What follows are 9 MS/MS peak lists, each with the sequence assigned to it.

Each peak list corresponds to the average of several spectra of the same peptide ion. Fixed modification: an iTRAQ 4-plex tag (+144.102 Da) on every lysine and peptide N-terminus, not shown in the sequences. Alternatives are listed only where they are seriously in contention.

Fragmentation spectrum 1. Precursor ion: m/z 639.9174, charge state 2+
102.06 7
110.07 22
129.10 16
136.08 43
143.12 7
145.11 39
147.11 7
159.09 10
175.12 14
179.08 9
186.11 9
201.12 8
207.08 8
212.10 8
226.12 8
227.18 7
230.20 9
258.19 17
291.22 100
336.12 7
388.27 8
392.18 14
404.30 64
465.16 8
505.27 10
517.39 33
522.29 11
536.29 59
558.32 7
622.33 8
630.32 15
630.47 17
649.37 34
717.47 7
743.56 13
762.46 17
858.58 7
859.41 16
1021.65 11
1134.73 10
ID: LYDLIIIK
Certainty: 0.99
Modified residues: only the fixed ones; Chemical formula: C57[13C]6H107N11[15N]2O14; Intensity explained: 68%
Assigned peaks: 291.22 -> y1 | 404.30 -> y2 | 517.39 -> y3 | 630.47 -> y4 | 743.56 -> y5 | 858.58 -> y6 | 1021.65 -> y7 | 258.19 -> b1 | 536.29 -> b3 | 649.37 -> b4 | 762.46 -> b5 | 230.20 -> a1 | 227.18 -> internal LI | 392.18 -> internal YDL | 505.27 -> internal YDLI | 136.08 -> Imm-Y | 145.11 -> whole tag

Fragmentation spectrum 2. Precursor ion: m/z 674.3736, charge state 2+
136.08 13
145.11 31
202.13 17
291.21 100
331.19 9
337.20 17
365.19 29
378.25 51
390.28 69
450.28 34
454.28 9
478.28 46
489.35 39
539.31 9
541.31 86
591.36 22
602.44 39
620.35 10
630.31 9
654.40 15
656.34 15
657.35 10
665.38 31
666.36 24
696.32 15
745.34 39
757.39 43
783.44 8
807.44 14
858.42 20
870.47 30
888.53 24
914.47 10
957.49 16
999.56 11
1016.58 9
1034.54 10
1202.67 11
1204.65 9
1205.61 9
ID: GYIITDYSK
Certainty: 0.99
Modified residues: only the fixed ones; Chemical formula: C57[13C]6H98N12[15N]2O18; Intensity explained: 54%
Assigned peaks: 291.21 -> y1 | 378.25 -> y2 | 541.31 -> y3 | 656.34 -> y4 | 757.39 -> y5 | 870.47 -> y6 | 202.13 -> b1 | 365.19 -> b2 | 478.28 -> b3 | 591.36 -> b4 | 807.44 -> b6 | 337.20 -> a2 | 450.28 -> a3 | 136.08 -> Imm-Y | 145.11 -> whole tag

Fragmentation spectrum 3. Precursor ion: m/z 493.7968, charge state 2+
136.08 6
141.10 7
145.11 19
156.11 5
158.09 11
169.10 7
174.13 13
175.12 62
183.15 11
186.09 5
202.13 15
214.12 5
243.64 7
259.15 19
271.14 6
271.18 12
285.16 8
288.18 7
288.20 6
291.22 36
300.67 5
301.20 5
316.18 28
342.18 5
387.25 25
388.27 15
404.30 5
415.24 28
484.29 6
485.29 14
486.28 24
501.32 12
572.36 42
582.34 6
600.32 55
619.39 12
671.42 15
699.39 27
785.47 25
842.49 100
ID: GNVANVIR
Certainty: 0.99
Modified residues: only the fixed ones; Chemical formula: C39[13C]3H75N14[15N]O12; Intensity explained: 64%
Assigned peaks: 175.12 -> y1 | 288.20 -> y2 | 501.32 -> y4 | 572.36 -> y5 | 671.42 -> y6 | 785.47 -> y7 | 202.13 -> b1 | 316.18 -> b2 | 415.24 -> b3 | 486.28 -> b4 | 600.32 -> b5 | 699.39 -> b6 | 158.09 -> y1-NH3 | 271.18 -> y2-NH3 | 484.29 -> y4-NH3 | 174.13 -> a1 | 288.18 -> a2 | 387.25 -> a3 | 485.29 -> p-NH3(2+) | 186.09 -> internal AN | 214.12 -> internal NV | 285.16 -> internal NVA | 145.11 -> whole tag

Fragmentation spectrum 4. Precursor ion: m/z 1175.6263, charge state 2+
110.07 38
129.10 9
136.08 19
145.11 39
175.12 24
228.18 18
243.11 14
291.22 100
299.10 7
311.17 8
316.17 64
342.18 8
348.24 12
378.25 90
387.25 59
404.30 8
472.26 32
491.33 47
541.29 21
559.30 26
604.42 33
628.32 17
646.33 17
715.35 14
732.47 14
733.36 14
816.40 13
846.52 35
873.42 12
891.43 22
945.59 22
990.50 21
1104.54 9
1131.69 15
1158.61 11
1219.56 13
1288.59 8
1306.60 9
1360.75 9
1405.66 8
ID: GNVGSSSTGVNDSVVNQLLSK
Certainty: 0.99
Modified residues: only the fixed ones; Chemical formula: C92[13C]6H168N28[15N]2O36; Intensity explained: 84%
Assigned peaks: 291.22 -> y1 | 378.25 -> y2 | 491.33 -> y3 | 604.42 -> y4 | 732.47 -> y5 | 846.52 -> y6 | 945.59 -> y7 | 1131.69 -> y9 | 1360.75 -> y11 | 316.17 -> b2 | 472.26 -> b4 | 559.30 -> b5 | 646.33 -> b6 | 733.36 -> b7 | 891.43 -> b9 | 990.50 -> b10 | 1104.54 -> b11 | 1219.56 -> b12 | 1306.60 -> b13 | 1405.66 -> b14 | 541.29 -> b5-H2O | 628.32 -> b6-H2O | 715.35 -> b7-H2O | 816.40 -> b8-H2O | 873.42 -> b9-H2O | 1288.59 -> b13-H2O | 387.25 -> a3 | 243.11 -> internal NQ | 342.18 -> internal VNQ | 145.11 -> whole tag

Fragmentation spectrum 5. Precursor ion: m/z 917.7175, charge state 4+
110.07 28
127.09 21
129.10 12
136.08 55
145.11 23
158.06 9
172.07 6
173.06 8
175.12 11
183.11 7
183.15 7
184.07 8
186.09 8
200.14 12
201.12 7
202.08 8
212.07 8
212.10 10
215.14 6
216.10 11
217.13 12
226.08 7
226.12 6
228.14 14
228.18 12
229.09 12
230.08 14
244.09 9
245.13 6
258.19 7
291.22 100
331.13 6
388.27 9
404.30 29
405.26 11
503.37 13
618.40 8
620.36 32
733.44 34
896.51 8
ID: LFTNLYTNDNANIPFGSTEHTLNVNDDVIK
Certainty: 0.90
Modified residues: only the fixed ones; Chemical formula: C157[13C]6H251N41[15N]2O53; Intensity explained: 72%
Assigned peaks: 291.22 -> y1 | 404.30 -> y2 | 503.37 -> y3 | 618.40 -> y4 | 258.19 -> b1 | 405.26 -> b2 | 620.36 -> b4 | 733.44 -> b5 | 896.51 -> b6 | 186.09 -> internal NA | 200.14 -> internal NL-CO | 202.08 -> internal ND-CO | 215.14 -> internal TL | 216.10 -> internal TN | 217.13 -> internal PF-CO | 228.14 -> internal NL | 230.08 -> internal ND | 245.13 -> internal PF | 331.13 -> internal TND | 110.07 -> Imm-H | 136.08 -> Imm-Y | 145.11 -> whole tag

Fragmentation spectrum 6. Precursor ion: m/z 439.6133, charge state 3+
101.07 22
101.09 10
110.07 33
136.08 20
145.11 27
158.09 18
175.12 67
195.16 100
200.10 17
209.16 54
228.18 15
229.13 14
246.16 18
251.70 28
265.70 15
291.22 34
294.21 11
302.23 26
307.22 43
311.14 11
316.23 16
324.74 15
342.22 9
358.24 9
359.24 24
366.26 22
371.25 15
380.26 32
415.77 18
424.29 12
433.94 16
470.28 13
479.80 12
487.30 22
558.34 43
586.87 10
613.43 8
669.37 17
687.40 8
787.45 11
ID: KLTQAQLAR
Certainty: 0.99
Modified residues: only the fixed ones; Chemical formula: C52[13C]6H105N17[15N]2O15; Intensity explained: 60%
Assigned peaks: 175.12 -> y1 | 246.16 -> y2 | 359.24 -> y3 | 487.30 -> y4 | 558.34 -> y5 | 787.45 -> y7 | 209.16 -> b1(2+) | 265.70 -> b2(2+) | 316.23 -> b3(2+) | 380.26 -> b4(2+) | 415.77 -> b5(2+) | 479.80 -> b6(2+) | 158.09 -> y1-NH3 | 229.13 -> y2-NH3 | 342.22 -> y3-NH3 | 470.28 -> y4-NH3 | 669.37 -> y6-NH3 | 613.43 -> b3-H2O | 307.22 -> b3-H2O(2+) | 371.25 -> b4-H2O(2+) | 433.94 -> p-NH3(3+) | 200.10 -> internal QA | 101.07 -> Imm-Q | 145.11 -> whole tag

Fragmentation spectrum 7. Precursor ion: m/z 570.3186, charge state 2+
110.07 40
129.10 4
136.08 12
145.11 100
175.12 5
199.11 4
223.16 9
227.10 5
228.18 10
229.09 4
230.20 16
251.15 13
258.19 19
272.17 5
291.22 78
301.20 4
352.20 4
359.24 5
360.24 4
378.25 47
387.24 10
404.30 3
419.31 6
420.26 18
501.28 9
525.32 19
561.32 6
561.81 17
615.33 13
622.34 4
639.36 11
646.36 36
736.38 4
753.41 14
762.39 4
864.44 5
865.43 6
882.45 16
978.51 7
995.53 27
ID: LENNFSK
Certainty: 0.99
Modified residues: only the fixed ones; Chemical formula: C45[13C]6H82N12[15N]2O15; Intensity explained: 66%
Assigned peaks: 291.22 -> y1 | 378.25 -> y2 | 525.32 -> y3 | 639.36 -> y4 | 753.41 -> y5 | 882.45 -> y6 | 258.19 -> b1 | 387.24 -> b2 | 501.28 -> b3 | 615.33 -> b4 | 762.39 -> b5 | 360.24 -> y2-H2O | 622.34 -> y4-NH3 | 736.38 -> y5-NH3 | 864.44 -> y6-H2O | 865.43 -> y6-NH3 | 230.20 -> a1 | 359.24 -> a2 | 561.32 -> p-H2O(2+) | 561.81 -> p-NH3(2+) | 229.09 -> internal NN | 145.11 -> whole tag

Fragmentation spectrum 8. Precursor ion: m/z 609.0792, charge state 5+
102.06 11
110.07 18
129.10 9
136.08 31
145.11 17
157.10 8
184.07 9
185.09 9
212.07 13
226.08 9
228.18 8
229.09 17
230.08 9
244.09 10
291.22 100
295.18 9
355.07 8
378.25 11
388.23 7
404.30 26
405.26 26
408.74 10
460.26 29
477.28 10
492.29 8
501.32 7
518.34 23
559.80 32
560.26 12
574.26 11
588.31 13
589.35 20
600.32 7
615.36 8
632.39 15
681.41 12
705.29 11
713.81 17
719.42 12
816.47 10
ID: LSDQNNEDNHDVNNNNEDPSGGNLK
Certainty: 0.90
Modified residues: only the fixed ones; Chemical formula: C115[13C]6H189N39[15N]2O51; Intensity explained: 60%
Assigned peaks: 291.22 -> y1 | 404.30 -> y2 | 518.34 -> y3 | 632.39 -> y5 | 719.42 -> y6 | 816.47 -> y7 | 408.74 -> y7(2+) | 460.26 -> b3 | 588.31 -> b4 | 713.81 -> b11(2+) | 501.32 -> y3-NH3 | 615.36 -> y5-NH3 | 705.29 -> b11-NH3(2+) | 157.10 -> internal PS-CO | 185.09 -> internal PS | 229.09 -> internal NN | 230.08 -> internal DN | 244.09 -> internal DQ | 102.06 -> Imm-E | 110.07 -> Imm-H | 145.11 -> whole tag

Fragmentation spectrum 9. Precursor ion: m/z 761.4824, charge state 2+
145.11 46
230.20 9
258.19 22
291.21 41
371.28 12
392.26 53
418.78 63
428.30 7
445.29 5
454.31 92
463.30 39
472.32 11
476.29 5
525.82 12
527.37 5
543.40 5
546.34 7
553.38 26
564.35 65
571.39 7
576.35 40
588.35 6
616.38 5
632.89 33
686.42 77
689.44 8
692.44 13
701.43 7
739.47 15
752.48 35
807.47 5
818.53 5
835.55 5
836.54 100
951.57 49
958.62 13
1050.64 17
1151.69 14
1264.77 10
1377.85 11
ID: IITVDKTATK
Certainty: 0.99
Modified residues: only the fixed ones; Chemical formula: C60[13C]9H124N15[15N]3O19; Intensity explained: 92%
Assigned peaks: 291.21 -> y1 | 392.26 -> y2 | 463.30 -> y3 | 564.35 -> y4 | 836.54 -> y5 | 418.78 -> y5(2+) | 951.57 -> y6 | 476.29 -> y6(2+) | 1050.64 -> y7 | 525.82 -> y7(2+) | 1151.69 -> y8 | 576.35 -> y8(2+) | 1264.77 -> y9 | 632.89 -> y9(2+) | 258.19 -> b1 | 371.28 -> b2 | 472.32 -> b3 | 571.39 -> b4 | 686.42 -> b5 | 958.62 -> b6 | 616.38 -> b9(2+) | 445.29 -> y3-H2O | 546.34 -> y4-H2O | 818.53 -> y5-H2O | 454.31 -> b3-H2O | 553.38 -> b4-H2O | 230.20 -> a1 | 543.40 -> a4 | 752.48 -> p-H2O(2+) | 588.35 -> internal TVDK | 145.11 -> whole tag

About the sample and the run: The sample was obtained from Plasmodium falciparum. The spectra were recorded with HCD fragmentation.